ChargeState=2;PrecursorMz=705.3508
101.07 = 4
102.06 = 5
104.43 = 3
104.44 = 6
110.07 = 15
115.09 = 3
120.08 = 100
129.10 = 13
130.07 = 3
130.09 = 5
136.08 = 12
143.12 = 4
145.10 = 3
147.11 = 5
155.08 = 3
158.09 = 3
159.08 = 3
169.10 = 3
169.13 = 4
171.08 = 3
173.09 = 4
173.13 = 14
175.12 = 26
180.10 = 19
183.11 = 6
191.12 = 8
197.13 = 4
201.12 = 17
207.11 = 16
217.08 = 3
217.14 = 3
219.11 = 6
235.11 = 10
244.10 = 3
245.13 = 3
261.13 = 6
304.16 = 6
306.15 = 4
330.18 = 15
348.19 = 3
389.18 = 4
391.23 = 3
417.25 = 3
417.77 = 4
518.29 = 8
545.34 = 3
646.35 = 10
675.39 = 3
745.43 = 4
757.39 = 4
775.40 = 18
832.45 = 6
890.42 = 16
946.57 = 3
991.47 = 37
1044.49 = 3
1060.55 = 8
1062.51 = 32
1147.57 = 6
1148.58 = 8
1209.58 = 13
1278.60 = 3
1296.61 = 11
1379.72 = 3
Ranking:
  ISFATDEQTIER 99%
Modifications: none; Molecular formula: C60H96N16O23; Theoretical neutral mass: 1408.6834 Da; Explained intensity: 70%; Source protein: Aminotransferase (L490_0437, A0ABR4R743); Position in protein: 388-399; Species: Bordetella bronchiseptica; Observed mass: 1408.687 Da
Identified fragments: 175.12 is y1, 304.16 is y2, 417.25 is y3, 518.29 is y4, 646.35 is y5, 775.40 is y6, 890.42 is y7, 991.47 is y8, 1062.51 is y9, 1209.58 is y10, 1296.61 is y11, 201.12 is b2, 348.19 is b3, 158.09 is y1-NH3, 757.39 is y6-H2O, 1044.49 is y9-H2O, 1278.60 is y11-H2O, 183.11 is b2-H2O, 330.18 is b3-H2O, 173.13 is a2, 145.10 is int. AT-CO, 155.08 is int. AT-H2O, 173.09 is int. AT, 191.12 is int. FA-CO, 207.11 is int. SF-CO, 217.08 is int. TD, 219.11 is int. FA, 235.11 is int. SF, 306.15 is int. SFA, 101.07 is immonium Q, 102.06 is immonium E, 120.08 is immonium F
Probable second peptide in the scan: LM[Oxidation]SPMSAEATVVR, charge 2, m/z 704.35; its peaks: 261.13 is b2, 545.34 is y5, 745.43 is y7, 832.45 is y8, 1060.55 is y10, 1147.57 is y11

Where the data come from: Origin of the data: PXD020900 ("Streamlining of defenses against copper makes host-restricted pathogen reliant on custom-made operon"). Taxonomy: Bordetella bronchiseptica. Experimental condition: material: cells; medium: Stainer-Scholte medium. Proteolytic enzyme: trypsin. The mass spectrometer used for acquisition was Q Exactive.